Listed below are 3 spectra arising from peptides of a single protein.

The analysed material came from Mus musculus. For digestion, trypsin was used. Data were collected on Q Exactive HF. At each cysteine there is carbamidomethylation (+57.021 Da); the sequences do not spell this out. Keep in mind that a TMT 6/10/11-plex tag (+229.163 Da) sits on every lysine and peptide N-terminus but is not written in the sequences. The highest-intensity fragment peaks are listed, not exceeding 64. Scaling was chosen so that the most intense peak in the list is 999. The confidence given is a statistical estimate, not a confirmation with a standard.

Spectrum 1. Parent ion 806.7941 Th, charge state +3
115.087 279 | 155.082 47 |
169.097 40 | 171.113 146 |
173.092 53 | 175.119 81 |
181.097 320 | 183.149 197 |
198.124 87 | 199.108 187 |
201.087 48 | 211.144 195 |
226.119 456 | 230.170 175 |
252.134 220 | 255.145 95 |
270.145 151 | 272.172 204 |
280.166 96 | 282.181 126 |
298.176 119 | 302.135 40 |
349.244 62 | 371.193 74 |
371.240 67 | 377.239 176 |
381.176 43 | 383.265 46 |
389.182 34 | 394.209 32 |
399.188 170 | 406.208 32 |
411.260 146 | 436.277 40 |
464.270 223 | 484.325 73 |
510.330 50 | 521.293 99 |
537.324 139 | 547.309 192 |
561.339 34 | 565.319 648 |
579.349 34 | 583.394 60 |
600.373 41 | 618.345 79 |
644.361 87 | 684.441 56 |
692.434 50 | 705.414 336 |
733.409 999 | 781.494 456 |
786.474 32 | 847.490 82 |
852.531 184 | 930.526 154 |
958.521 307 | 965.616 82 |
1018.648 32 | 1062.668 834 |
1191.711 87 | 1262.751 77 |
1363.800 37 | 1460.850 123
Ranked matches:
1. FSTPAPQPTAEPLAPTVLVPR [almost certain]
Explained peaks: 733.409 is b5, 1062.668 is y10, 565.319 is b3, 781.494 is y7, 226.119 is internal-PQ, 705.414 is a5, 181.097 is internal-TP-H2O, 958.521 is b7, 464.270 is b2, 252.134 is internal-TPA-H2O, 272.172 is y2, 183.149 is internal-PL-CO, 211.144 is internal-PL, 547.309 is b3-H2O, 199.108 is internal-TP, 852.531 is y8, 377.239 is b1, 230.170 is intact tag, 399.188 is internal-PTAE, 930.526 is a7, 270.145 is internal-TPA, 171.113 is internal-TP-CO, 411.260 is internal-PTVL, 537.324 is a3, 282.181 is internal-PLA, 1460.850 is y14, 298.176 is internal-PTV, 280.166 is internal-PTV-H2O, 255.145 is y2-NH3, 198.124 is internal-PQ-CO, 644.361 is b4-H2O, 1191.711 is y11, 965.616 is y9, 175.119 is y1, 1262.751 is y12, 484.325 is y4, 371.240 is y3, 349.244 is a1, 583.394 is y5, 684.441 is y6, 173.092 is internal-TA, 510.330 is internal-PTVLV, 201.087 is internal-AE, 155.082 is internal-TA-H2O, 169.097 is internal-PA, 436.277 is a2, 302.135 is internal-TAE, 1363.800 is y13, 579.349 is internal-PLAPTV, 394.209 is internal-PAPQ

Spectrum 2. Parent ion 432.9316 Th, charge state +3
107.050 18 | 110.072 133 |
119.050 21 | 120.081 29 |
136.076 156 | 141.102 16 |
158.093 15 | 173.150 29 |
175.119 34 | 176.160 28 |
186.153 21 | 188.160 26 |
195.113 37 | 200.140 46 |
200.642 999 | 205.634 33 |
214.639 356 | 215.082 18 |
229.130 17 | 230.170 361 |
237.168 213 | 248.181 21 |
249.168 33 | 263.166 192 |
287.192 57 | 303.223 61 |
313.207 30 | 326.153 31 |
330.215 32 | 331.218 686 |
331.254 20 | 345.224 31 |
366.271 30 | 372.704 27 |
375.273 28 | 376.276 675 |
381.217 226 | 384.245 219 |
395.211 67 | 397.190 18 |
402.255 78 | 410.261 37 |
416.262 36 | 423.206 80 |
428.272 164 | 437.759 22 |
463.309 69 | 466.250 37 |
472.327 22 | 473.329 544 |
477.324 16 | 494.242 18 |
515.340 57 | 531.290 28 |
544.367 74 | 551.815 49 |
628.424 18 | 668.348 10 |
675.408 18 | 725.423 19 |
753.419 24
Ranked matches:
1. TPPPMAPK [almost certain]
Explained peaks: 331.218 is b1, 376.276 is y1, 473.329 is y2, 230.170 is intact tag, 237.168 is y2²⁺, 428.272 is b2, 423.206 is internal-PPPM, 544.367 is y3, 303.223 is a1, 410.261 is b2-H2O, 326.153 is internal-PPM, 753.419 is b5, 725.423 is a5, 494.242 is internal-PPPMA, 397.190 is internal-PPMA, 675.408 is y4

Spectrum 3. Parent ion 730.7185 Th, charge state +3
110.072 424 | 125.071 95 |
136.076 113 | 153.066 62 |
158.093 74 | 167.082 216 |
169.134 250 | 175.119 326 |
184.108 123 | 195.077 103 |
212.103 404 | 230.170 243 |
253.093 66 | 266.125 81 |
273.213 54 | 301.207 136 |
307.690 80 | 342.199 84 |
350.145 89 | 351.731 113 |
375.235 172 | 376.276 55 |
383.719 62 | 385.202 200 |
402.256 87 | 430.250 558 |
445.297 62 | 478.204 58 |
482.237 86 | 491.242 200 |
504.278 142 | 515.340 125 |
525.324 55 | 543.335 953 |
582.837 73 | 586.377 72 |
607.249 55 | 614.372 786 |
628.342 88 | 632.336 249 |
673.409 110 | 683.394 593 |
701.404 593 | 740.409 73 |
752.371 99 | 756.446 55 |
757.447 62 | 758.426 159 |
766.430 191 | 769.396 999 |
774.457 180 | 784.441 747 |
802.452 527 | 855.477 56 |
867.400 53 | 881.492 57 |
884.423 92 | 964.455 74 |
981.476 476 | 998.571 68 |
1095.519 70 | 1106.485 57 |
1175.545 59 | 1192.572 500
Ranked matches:
1. AELASTPVPNPDHQESLR [almost certain]
Explained peaks: 769.396 is y6, 543.335 is b3, 614.372 is b4, 784.441 is b6-H2O, 683.394 is b5-H2O, 701.404 is b5, 430.250 is b2, 802.452 is b6, 1192.572 is y10, 981.476 is y8, 110.072 is imm(H), 212.103 is internal-PN, 175.119 is y1, 632.336 is y5, 230.170 is intact tag, 385.202 is y6²⁺, 491.242 is y8²⁺, 774.457 is a6, 375.235 is y3, 504.278 is y4, 301.207 is b1, 515.340 is a3, 184.108 is internal-PN-CO, 673.409 is a5, 752.371 is y6-NH3, 884.423 is y7, 350.145 is internal-PDH, 402.256 is a2, 482.237 is y8-H2O²⁺, 266.125 is internal-HQ, 964.455 is y8-NH3, 158.093 is y1-NH3, 586.377 is a4, 1095.519 is y9, 998.571 is b8, 253.093 is internal-DH, 1175.545 is y10-NH3, 478.204 is internal-PDHQ, 881.492 is b7-H2O, 607.249 is internal-PDHQE, 525.324 is b3-H2O, 273.213 is a1, 867.400 is y7-NH3

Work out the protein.
Synaptopodin 2-like protein (Synpo2l, Q8BWB1).

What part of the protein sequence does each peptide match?
TPPPMAPK (702-709), FSTPAPQPTAEPLAPTVLVPR (889-909), AELASTPVPNPDHQESLR (921-938).

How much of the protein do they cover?
47 of 975 residues, which is 5%.